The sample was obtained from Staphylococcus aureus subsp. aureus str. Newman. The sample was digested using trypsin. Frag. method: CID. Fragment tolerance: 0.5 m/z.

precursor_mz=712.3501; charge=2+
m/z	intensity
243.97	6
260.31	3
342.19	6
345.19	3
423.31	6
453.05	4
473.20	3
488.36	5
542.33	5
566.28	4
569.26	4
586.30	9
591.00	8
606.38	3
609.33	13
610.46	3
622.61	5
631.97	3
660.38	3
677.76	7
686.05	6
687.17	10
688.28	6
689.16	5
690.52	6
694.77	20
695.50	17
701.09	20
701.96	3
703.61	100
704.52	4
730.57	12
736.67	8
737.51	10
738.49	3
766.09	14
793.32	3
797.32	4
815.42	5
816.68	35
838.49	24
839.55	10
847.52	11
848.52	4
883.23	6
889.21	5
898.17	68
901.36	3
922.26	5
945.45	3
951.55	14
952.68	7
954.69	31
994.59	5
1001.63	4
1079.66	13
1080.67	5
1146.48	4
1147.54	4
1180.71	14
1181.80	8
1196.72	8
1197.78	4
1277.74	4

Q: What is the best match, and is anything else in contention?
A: NETQITQWFEK
Chance of being right: 99%

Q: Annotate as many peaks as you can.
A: 345.19 [b3]; 423.31 [y3]; 473.20 [b4]; 569.26 [b5-NH3]; 586.30 [b5]; 591.00 [y9^2+]; 609.33 [y4]; 610.46 [y4 iso1]; 703.61 [prec-H2O^2+]; 737.51 [y5]; 738.49 [y5 iso1]; 815.42 [b7]; 838.49 [y6]; 839.55 [y6 iso1]; 951.55 [y7]; 952.68 [y7 iso1]; 1001.63 [b8]; 1079.66 [y8]; 1080.67 [y8 iso1]; 1180.71 [y9]; 1181.80 [y9 iso1]; 1277.74 [b10]

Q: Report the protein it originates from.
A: Hydrolase in agr operon (P55177), residues 18 to 28; number of other genes with the same peptide: 7.